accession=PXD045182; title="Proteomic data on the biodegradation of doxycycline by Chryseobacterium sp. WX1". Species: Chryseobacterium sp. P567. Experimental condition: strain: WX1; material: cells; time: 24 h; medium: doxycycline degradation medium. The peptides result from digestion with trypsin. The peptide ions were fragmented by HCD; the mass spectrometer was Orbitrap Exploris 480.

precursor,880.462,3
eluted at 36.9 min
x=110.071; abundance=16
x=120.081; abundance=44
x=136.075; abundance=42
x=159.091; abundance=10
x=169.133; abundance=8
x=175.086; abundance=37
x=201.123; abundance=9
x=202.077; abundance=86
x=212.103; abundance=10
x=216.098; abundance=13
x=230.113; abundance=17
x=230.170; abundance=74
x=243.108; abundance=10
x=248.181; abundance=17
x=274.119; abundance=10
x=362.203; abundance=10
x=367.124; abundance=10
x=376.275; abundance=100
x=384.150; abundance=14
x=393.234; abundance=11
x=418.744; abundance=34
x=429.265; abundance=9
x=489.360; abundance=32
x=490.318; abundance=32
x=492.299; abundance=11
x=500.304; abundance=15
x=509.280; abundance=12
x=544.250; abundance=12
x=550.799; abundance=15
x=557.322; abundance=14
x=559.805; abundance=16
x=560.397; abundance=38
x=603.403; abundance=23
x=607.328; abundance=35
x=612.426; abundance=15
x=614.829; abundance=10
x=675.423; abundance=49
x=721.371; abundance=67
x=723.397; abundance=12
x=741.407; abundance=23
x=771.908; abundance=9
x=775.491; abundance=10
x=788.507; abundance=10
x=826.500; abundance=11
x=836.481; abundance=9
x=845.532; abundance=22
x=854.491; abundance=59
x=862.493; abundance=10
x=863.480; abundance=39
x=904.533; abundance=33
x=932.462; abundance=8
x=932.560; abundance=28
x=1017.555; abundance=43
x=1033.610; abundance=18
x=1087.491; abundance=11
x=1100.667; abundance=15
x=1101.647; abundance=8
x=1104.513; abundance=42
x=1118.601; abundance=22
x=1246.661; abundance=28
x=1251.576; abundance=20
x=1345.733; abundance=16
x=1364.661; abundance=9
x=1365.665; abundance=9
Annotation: immonium F (120.081), immonium Y (136.075), whole tag (230.170), y1 (376.275), internal PNGD (384.150), b1 (393.234), y2 (489.360), b2 (492.299), y3 (560.397), b3 (607.328), y4 (675.423), b4 (721.371), y5 (788.507), y6 (845.532), b6 (932.462), y7 (932.560), y8 (1033.610), b8-NH3 (1087.491), b8 (1104.513), b9 (1251.576), b10 (1364.661), b10 iso1 (1365.665)
Sequence: [TMT6plex]-YVDNPNGDFLNQTSGIDAIK[TMT6plex] (99%)
Modified residues: a TMT 6/10/11-plex tag on the N-terminus and a TMT 6/10/11-plex tag on K20
Elemental formula: C111[13C]8H185N27[15N]2O38
Calculated mass: 2638.3644 Da
Share of listed intensity explained: 46%
Backbone bonds with an ion: 16 of 19
Protein: HmuY protein (EU348_08885, A0A411DLP6)
Residues: 127-146
Observed mass: 2638.364 Da
Residues whose order the peaks leave open: P5-N6, G7-D8, N11-Q12